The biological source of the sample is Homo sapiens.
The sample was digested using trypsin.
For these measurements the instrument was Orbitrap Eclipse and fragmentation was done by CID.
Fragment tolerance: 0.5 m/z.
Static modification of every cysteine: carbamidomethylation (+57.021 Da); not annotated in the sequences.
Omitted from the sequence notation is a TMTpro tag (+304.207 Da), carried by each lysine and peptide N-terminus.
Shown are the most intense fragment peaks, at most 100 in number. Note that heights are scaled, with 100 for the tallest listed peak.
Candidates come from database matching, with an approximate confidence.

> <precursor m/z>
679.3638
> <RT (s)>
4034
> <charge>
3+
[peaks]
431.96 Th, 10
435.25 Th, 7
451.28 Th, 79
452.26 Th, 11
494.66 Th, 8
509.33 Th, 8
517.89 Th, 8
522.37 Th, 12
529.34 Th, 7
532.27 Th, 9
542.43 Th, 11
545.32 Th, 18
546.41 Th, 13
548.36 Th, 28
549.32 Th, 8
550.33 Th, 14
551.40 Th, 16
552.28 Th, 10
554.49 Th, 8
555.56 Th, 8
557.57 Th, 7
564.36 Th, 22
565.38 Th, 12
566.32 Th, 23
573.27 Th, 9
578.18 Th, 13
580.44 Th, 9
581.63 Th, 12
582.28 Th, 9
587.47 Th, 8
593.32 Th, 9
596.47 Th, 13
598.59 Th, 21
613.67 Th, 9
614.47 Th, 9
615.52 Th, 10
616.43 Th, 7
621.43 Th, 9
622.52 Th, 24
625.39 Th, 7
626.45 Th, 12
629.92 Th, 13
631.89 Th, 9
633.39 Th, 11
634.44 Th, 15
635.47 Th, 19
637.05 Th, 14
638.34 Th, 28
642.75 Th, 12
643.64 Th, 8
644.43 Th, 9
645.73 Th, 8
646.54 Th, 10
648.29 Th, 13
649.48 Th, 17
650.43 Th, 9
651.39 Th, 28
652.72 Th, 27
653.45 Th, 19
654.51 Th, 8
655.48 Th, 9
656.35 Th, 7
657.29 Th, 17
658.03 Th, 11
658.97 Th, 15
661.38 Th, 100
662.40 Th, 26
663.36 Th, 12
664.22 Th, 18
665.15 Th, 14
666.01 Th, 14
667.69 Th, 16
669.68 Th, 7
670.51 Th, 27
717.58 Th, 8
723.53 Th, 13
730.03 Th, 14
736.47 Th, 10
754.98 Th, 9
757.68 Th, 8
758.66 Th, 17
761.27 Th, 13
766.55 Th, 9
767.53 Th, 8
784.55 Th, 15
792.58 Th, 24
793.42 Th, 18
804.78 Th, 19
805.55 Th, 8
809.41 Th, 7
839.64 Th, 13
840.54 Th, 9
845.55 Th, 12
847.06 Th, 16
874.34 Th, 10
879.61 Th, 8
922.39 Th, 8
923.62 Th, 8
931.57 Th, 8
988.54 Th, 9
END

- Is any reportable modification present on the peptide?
  Modified: yes (oxidation on M1).

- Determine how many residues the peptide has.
  Number of residues: 14.

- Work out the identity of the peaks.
  * 633.39 = y5
* 761.27 = y6
* 874.34 = y7
* 566.32 = b2
* 661.38 = b3-H2O
* 662.40 = b3-H2O isotope

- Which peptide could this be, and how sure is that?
  M[Oxidation]NLLNQQIQEELSR
Confidence: 0.98
Close rivals: nothing close

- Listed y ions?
  y5, y6 and y7.

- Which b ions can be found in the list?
  b2.

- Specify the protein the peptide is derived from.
  Golgin subfamily B member 1 (GOLGB1, Q14789), residues 1894 to 1907.